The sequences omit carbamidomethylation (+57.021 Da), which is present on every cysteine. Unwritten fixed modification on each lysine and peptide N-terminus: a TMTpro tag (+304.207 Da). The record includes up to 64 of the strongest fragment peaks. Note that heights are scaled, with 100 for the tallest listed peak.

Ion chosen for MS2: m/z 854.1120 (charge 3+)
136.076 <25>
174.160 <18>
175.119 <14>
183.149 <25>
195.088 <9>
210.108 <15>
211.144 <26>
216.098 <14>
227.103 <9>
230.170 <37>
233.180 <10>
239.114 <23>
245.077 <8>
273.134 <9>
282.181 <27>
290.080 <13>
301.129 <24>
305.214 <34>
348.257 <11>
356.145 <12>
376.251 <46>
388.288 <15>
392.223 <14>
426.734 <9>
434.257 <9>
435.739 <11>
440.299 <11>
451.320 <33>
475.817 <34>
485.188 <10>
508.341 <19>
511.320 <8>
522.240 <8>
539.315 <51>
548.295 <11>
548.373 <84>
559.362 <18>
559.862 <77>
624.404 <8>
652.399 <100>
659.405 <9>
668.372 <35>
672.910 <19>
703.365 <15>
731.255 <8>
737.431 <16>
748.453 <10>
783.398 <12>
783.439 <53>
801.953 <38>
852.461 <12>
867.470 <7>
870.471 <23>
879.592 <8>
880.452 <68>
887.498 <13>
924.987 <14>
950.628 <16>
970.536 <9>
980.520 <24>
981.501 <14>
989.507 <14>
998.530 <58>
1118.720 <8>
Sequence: AYLMSQPLAYHTPDCGK - 99%
PTMs: only the fixed ones
Chemical formula: C102[13C]14H180N24[15N]4O32S2
Calculated monoisotopic mass: 2559.3111 Da
Bonds covered: 12 of 16
Explained peaks: 136.076 (immonium Y); 183.149 (internal PL-CO); 211.144 (internal PL); 216.098 (internal SQ); 239.114 (internal HT); 273.134 (internal YH-CO); 282.181 (internal PLA); 301.129 (internal YH); 305.214 (tag ion); 348.257 (a1); 376.251 (b1); 451.320 (y1); 508.341 (y2); 511.320 (a2); 539.315 (b2); 624.404 (a3); 652.399 (b3); 668.372 (y3); 783.398 (y4); 783.439 (b4); 852.461 (b5-H2O); 870.471 (b5); 880.452 (y5); 970.536 (a6); 980.520 (b6-H2O); 981.501 (y6); 998.530 (b6)

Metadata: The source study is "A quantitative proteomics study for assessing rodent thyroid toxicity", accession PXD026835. The specimen is from Rattus norvegicus. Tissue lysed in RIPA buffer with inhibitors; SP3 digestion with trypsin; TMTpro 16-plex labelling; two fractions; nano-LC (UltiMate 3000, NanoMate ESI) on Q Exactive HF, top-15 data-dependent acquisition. Digestion was done with trypsin. The mass spectrometer used was Q Exactive HF, with HCD as the fragmentation method.